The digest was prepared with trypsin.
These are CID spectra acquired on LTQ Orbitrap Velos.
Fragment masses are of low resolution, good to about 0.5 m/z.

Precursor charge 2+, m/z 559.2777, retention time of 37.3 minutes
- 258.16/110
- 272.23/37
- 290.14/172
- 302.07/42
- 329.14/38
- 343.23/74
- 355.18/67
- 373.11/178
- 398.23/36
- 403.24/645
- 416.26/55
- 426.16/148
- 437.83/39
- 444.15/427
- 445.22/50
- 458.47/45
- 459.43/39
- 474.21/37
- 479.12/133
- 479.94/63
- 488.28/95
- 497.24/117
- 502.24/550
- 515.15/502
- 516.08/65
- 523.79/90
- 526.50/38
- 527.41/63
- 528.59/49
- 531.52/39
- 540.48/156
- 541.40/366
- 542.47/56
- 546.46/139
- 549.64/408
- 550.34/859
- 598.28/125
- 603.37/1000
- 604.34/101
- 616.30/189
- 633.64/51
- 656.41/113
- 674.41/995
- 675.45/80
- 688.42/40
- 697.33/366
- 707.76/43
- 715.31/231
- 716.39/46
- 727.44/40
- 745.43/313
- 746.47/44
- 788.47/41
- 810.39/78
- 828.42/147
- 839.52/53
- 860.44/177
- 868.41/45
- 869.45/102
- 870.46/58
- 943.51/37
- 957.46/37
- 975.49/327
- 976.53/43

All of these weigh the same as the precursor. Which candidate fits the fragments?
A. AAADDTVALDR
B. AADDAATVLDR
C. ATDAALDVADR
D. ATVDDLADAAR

(B)

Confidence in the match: almost certain, 99%
Ion assignments:
b3	258.16
y2-H2O	272.23
y2	290.14
b4-H2O	355.18
b4	373.11
y3	403.24
b5-H2O	426.16
b5	444.15
b5 M+1	445.22
y9 2+	488.28
b6-H2O	497.24
y4	502.24
b6	515.15
b6 M+1	516.08
y10 2+	523.79
prec-H2O 2+	550.34
b7-H2O	598.28
y5	603.37
y5 M+1	604.34
b7	616.30
y6-H2O	656.41
y6	674.41
y6 M+1	675.45
b8-H2O	697.33
b8	715.31
b8 M+1	716.39
y7-H2O	727.44
y7	745.43
y7 M+1	746.47
b9-H2O	810.39
b9	828.42
y8	860.44
b10	943.51
y9-H2O	957.46
y9	975.49
y9 M+1	976.53